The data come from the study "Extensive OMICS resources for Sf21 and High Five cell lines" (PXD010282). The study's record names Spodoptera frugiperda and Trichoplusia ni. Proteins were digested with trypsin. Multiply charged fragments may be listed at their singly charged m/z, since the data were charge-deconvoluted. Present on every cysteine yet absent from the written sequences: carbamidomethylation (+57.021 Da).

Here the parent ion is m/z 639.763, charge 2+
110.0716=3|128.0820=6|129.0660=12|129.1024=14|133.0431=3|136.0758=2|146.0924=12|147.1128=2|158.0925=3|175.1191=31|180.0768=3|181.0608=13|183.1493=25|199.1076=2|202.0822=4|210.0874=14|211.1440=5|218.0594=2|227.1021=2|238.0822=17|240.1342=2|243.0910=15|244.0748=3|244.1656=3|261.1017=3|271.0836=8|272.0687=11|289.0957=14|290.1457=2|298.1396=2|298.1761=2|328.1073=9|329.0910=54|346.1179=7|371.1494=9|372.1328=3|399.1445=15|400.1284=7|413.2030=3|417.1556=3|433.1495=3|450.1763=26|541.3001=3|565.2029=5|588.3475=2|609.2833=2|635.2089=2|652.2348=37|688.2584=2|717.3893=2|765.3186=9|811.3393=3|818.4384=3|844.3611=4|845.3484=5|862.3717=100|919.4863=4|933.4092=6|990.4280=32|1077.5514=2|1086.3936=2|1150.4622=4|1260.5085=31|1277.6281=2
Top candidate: QCGAPISDCDR
Posterior probability: 99%
PTMs: only the fixed ones
Backbone bonds with an ion: 10 of 10
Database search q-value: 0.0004
Measured neutral mass: 1277.511 Da
Explained peaks: 129.0660 = internal GA, 133.0431 = Imm-C(cam), 158.0925 = y1-NH3, 175.1191 = y1, 183.1493 = internal PI-CO, 211.1440 = internal PI, 218.0594 = internal CG, 261.1017 = a2, 271.0836 = b2-H2O, 272.0687 = b2-NH3, 289.0957 = b2, 290.1457 = y2, 298.1761 = internal PIS, 328.1073 = b3-H2O, 329.0910 = b3-NH3, 346.1179 = b3, 399.1445 = b4-H2O, 400.1284 = b4-NH3, 413.2030 = internal PISD, 417.1556 = b4, 433.1495 = y3-NH3, 450.1763 = y3, 565.2029 = y4, 609.2833 = b6-H2O, 635.2089 = y5-NH3, 652.2348 = y5, 688.2584 = internal PISDCD, 765.3186 = y6, 811.3393 = b8-H2O, 844.3611 = y7-H2O, 845.3484 = y7-NH3, 862.3717 = y7, 933.4092 = y8, 990.4280 = y9, 1086.3936 = b10-H2O, 1150.4622 = y10